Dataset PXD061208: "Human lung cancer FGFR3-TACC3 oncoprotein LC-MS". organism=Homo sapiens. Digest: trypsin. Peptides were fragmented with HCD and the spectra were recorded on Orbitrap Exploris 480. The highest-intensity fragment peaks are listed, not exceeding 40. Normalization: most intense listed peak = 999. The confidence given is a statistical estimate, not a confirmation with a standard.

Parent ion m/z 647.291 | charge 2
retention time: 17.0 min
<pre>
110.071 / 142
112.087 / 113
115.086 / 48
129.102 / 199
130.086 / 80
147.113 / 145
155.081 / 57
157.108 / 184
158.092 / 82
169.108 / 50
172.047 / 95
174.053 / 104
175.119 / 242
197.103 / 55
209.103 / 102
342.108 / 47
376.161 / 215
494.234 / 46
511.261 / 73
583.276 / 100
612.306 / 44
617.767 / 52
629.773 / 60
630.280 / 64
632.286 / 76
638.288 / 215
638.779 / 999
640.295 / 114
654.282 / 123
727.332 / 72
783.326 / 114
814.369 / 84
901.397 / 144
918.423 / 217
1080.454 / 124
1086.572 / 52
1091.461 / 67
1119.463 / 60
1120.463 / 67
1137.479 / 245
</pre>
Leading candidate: RGPAEESSSW[Dioxidation]R (good, 90%)
Modified residues: dioxidation on W10; Formula: C52H80N18O21; Cleavages seen: 8 of 10; Source protein: Eukaryotic translation initiation factor 3 subunit A (EIF3A, Q14152); Protein's organism: Homo sapiens; Precursor neutral mass: 1292.567 Da; Residues whose order the peaks leave open: P3-E5
Matched peaks: 112.087: imm. R-NH3, 155.081: internal GP, 157.108: y1-H2O, 158.092: y1-NH3, 175.119: y1, 197.103: b2-NH3, 376.161: y2-NH3, 494.234: b5-NH3, 511.261: b5, 612.306: a6, 638.288: precursor-H2O++, 638.779: precursor-NH3++, 640.295: b6, 654.282: y5, 727.332: b7, 783.326: y6, 814.369: b8, 901.397: b9, 1080.454: y9, 1119.463: b10, 1120.463: y10-NH3, 1137.479: y10